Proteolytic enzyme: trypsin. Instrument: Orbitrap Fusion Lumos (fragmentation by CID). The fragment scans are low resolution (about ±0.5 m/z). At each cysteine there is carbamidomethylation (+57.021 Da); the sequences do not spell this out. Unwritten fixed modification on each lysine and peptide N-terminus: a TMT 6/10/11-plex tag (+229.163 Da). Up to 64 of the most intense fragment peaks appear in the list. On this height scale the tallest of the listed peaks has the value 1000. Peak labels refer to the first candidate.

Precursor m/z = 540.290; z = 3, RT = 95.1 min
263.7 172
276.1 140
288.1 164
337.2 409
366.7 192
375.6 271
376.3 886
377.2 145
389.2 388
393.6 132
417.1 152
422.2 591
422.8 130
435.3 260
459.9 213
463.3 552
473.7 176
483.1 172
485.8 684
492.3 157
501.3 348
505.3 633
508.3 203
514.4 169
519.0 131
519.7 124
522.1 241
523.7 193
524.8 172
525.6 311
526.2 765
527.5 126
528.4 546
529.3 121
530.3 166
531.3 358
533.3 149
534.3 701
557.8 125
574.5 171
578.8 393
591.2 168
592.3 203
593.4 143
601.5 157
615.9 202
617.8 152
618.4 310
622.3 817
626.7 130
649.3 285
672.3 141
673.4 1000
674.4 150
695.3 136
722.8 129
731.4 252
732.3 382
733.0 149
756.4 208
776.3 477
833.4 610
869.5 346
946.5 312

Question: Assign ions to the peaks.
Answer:
y2 276.1
y3 389.2
y4 526.2
y4^2+ 263.7
y5 673.4
y5^2+ 337.2
y6^2+ 393.6
y7^2+ 422.2
b3 501.3
b5 776.3
b6 833.4
b6^2+ 417.1
b7 946.5
b7^2+ 473.7
b9^2+ 615.9
b10^2+ 672.3
b11^2+ 722.8
precursor-H2O^3+ 534.3
y5 13C 674.4

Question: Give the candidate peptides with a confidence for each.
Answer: ISACDGIFHLTR
Assignment confidence: confident

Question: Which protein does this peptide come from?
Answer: Obg-like ATPase 1 (OLA1, Q9NTK5), residues 114 to 125.

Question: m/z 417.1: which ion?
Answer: Identity of m/z 417.1: b6^2+ - the first 6 residues (ISACDG), charge 2+.

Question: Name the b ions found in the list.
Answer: b3, b5, b6, b7, b9, b10 and b11.